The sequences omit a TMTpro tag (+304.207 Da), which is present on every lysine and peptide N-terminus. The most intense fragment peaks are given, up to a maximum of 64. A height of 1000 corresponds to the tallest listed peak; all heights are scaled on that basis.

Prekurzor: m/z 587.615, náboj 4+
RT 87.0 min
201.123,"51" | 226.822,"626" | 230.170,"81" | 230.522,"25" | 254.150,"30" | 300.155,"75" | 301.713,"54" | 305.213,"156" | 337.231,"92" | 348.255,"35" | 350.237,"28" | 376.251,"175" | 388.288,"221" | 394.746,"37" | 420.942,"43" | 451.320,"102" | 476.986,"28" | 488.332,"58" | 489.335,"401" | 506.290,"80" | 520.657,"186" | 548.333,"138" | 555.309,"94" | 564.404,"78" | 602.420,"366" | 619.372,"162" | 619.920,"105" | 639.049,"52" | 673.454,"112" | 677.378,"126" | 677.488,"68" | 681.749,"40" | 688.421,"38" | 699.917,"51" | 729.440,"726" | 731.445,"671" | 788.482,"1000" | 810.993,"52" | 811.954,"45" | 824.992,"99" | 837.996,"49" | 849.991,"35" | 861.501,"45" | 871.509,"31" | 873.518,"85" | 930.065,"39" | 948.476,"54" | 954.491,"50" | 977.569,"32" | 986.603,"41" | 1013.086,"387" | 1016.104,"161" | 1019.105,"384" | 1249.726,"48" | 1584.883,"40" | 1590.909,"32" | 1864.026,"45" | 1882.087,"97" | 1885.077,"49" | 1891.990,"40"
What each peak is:
451.320 → y1 +K
564.404 → y2 +L
677.488 → y3 +L
619.920 → y5++ +KE
688.421 → y6++ +D[Cation:Na]
520.657 → y8+++ +IA
837.996 → y9++ +D
873.518 → y10++ +A
930.065 → y11++ +L
986.603 → y12++ +L
376.251 → b1 +A
489.335 → b2 +L
602.420 → b3 +L
673.454 → b4 +A
788.482 → b5 +D
348.255 → a1
300.155 → int LAD
305.213 → whole tag
Best hit: ALLADIADKELLK + a sodium ion in place of a proton (+21.982 Da) (site open)
Est. probability: 0.90
From protein: Polyribonucleotide nucleotidyltransferase (pnp, Q6MMS2)
Protein positions: 278-290
Organism: Bdellovibrio bacteriovorus
Measured neutral mass: 2346.431 Da

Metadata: Digestion enzyme: trypsin. The instrument in this experiment was Orbitrap Fusion Lumos.